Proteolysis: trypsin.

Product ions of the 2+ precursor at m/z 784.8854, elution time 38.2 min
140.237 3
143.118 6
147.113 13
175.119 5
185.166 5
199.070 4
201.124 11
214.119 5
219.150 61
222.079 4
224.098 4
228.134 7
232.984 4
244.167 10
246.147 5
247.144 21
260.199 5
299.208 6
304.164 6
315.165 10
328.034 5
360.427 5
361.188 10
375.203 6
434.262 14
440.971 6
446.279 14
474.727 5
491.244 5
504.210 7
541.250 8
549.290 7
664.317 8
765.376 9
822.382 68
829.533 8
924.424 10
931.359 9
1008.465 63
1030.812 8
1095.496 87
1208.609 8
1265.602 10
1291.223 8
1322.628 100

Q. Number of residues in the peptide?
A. Number of residues: 15.

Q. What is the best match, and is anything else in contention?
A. FVGGLSWGTDDSSLK
Certainty: very strong, 99%

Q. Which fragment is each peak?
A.
y1: 147.113
y2: 260.199
y4: 434.262
y5: 549.290
y6: 664.317
y8: 822.382
y9: 1008.465
y10: 1095.496
y12: 1265.602
y13: 1322.628
b2: 247.144
b3: 304.164
b4: 361.188
a2: 219.150
internal LS: 201.124
internal VGG: 214.119
internal GGL: 228.134
internal GGLS: 315.165

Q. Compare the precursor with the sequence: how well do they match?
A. Since the calculated m/z is 784.8832, the error works out to +2.8 ppm.

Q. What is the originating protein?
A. Glycine-rich RNA-binding protein 4, mitochondrial (RBG4, Q9LIS2), residues 38 to 52; the same sequence is also encoded elsewhere (other genes: 2).

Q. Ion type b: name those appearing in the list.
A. b2, b3 and b4.